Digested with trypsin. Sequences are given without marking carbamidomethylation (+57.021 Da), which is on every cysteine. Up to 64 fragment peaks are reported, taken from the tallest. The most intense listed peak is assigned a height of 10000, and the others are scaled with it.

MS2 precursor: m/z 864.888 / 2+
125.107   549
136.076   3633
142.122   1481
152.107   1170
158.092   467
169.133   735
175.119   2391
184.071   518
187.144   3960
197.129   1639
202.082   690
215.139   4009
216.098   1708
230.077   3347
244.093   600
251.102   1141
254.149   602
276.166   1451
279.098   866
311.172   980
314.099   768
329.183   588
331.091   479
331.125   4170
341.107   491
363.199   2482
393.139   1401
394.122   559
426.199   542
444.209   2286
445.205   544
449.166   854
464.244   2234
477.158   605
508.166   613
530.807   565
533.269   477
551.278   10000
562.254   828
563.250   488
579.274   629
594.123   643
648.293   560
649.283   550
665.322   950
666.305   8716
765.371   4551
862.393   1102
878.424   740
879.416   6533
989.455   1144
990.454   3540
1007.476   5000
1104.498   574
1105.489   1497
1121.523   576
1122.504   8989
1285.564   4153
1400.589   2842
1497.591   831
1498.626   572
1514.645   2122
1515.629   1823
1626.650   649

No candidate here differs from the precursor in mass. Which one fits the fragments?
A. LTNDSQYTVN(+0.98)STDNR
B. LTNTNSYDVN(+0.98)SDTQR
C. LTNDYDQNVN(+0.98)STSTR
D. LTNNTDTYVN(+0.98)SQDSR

Choose C, LTNDYDQNVN(+0.98)STSTR. Series b and y, matched ions: 7 for A, 5 for B, 16 for C and 5 for D.

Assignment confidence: 0.99
Matched peaks: 175.119 is y1 | 276.166 is y2 | 363.199 is y3 | 464.244 is y4 | 551.278 is y5 | 666.305 is y6 | 765.371 is y7 | 879.416 is y8 | 1007.476 is y9 | 1122.504 is y10 | 1285.564 is y11 | 1400.589 is y12 | 1514.645 is y13 | 215.139 is b2 | 329.183 is b3 | 444.209 is b4 | 158.092 is y1-NH3 | 533.269 is y5-H2O | 648.293 is y6-H2O | 649.283 is y6-NH3 | 862.393 is y8-NH3 | 990.454 is y9-NH3 | 1104.498 is y10-H2O | 197.129 is b2-H2O | 311.172 is b3-H2O | 426.199 is b4-H2O | 187.144 is a2 | 202.082 is int. ND-CO | 216.098 is int. TN | 230.077 is int. ND | 244.093 is int. DQ | 251.102 is int. DY-CO | 279.098 is int. DY | 331.125 is int. TND | 393.139 is int. NDY | 394.122 is int. DYD | 508.166 is int. NDYD | 136.076 is immonium Y